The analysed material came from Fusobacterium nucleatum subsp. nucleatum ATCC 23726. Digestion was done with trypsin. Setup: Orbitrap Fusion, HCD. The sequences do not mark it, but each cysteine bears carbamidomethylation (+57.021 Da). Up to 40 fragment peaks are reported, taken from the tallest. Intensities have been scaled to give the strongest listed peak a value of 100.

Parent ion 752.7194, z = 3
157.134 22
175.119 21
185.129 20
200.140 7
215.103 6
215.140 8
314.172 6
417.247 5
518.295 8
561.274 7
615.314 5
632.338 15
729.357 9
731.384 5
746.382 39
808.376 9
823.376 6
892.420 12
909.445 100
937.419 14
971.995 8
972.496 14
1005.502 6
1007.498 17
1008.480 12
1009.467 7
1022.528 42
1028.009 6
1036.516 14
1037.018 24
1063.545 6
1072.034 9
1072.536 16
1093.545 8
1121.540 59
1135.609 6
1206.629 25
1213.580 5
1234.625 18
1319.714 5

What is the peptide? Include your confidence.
{"LAEFNRFENIIYNNTLER": "99%"}

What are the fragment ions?
a2 157.13, y1 175.12, b2 185.13, internal TL 215.14, b3 314.17, y3 417.25, y4 518.30, b9++ 561.27, y5-NH3 615.31, y5 632.34, y6-NH3 729.36, b6 731.38, y6 746.38, y7-NH3 892.42, y7 909.45, y15++ 972.00, y15++ 13C 972.50, y8-NH3 1005.50, b8 1007.50, y8 1022.53, y16-NH3++ 1028.01, y16++ 1036.52, y16++ 13C 1037.02, y17++ 1072.03, y17++ 13C 1072.54, a9 1093.55, b9 1121.54, y9 1135.61, a10 1206.63, b10 1234.63

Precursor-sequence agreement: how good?
With a calculated m/z of 752.7184, the error comes to +1.3 ppm.

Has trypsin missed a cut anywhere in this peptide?
1 missed: after R6.

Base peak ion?
The peak at m/z 909.445 is assigned to y7, which represents the last 7 residues (YNNTLER), charge 1+.